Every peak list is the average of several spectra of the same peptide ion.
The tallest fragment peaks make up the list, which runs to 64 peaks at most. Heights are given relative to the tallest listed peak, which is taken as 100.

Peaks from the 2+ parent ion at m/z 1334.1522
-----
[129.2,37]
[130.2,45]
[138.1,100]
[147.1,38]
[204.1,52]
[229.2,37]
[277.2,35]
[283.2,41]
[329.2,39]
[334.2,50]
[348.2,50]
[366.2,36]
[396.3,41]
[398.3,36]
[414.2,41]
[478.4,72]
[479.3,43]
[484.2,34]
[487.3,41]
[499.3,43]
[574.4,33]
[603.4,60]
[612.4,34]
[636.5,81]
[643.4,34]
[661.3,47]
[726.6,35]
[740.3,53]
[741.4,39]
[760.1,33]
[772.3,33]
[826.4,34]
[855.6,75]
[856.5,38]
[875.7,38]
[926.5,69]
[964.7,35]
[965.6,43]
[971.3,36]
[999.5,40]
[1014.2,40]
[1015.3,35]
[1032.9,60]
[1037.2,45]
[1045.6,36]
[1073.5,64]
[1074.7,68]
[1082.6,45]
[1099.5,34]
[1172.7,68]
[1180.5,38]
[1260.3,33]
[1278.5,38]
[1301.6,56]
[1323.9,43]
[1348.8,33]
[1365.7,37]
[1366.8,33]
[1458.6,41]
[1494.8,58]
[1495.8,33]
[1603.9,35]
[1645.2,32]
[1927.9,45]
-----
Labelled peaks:
147.1	y1 +K
478.4	y4 +SLM
636.5	y6 +SA
965.6	y9 +N(deam)TI
1366.8	y14
1495.8	y15 +E
1927.9	y19
964.7	y19^2+
277.2	b2 +FE
348.2	b3 +A
603.4	b6 +LAA
740.3	b7 +H
855.6	b8 +D
926.5	b9 +A
1073.5	b10 +F
1172.7	b11 +V
1301.6	b12 +E
1603.9	b16
129.2	y1-H2O
856.5	b8 M+1
Hits:
1. FEALAAHDAFVESSGAVN(deam)TISASLMK	0.99
Mods: deamidation on N18
Formula: C117H183N29O40S
Calculated monoisotopic mass: 2666.2898 Da
Intensity explained: 36%

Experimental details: The sample is from Zea mays. Fragment ions were generated by HCD. Fragments were measured at unit resolution, so match them within 0.5 m/z.